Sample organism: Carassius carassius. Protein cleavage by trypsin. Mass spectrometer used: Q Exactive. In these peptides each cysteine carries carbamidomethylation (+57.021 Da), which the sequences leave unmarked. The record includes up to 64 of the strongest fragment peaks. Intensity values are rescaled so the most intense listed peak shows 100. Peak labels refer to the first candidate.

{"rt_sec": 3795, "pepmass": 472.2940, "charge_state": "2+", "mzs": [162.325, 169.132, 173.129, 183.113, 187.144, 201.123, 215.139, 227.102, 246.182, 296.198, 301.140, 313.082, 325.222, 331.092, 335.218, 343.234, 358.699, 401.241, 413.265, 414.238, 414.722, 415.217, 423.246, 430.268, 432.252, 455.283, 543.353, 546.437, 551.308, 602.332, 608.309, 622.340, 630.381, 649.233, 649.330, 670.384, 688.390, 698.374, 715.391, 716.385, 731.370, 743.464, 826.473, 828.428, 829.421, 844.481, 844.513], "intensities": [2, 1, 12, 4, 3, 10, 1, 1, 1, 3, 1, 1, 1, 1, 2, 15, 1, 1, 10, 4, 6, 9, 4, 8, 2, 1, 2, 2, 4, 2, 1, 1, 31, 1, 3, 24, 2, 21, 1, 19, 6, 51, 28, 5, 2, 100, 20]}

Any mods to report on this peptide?
None to report.

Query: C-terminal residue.
Lysine, symbol K.

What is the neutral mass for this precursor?
942.573 Da, the result of (m/z minus 1.00728) times 2.

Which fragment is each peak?
173.13 = a2; 183.11 = b2-H2O; 201.12 = b2; 246.18 = y2; 296.20 = b3-H2O; 325.22 = y3-H2O; 343.23 = y3; 401.24 = b4; 430.27 = y4; 543.35 = y5; 630.38 = y6; 743.46 = y7; 844.51 = y8

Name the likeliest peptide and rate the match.
VTLSLSPVK (almost certain)

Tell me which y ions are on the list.
y2, y3, y4, y5, y6, y7 and y8.

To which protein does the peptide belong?
Solute carrier family 2, facilitated glucose transporter member 3-like (LOC113073642, A0A6P6N136, Carassius auratus), residues 483 to 491; it is shared, with other genes numbering 1.

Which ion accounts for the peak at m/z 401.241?
At m/z 401.241: b4, corresponding to the first 4 residues (VTLS), charge 1+.

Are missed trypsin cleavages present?
No, none.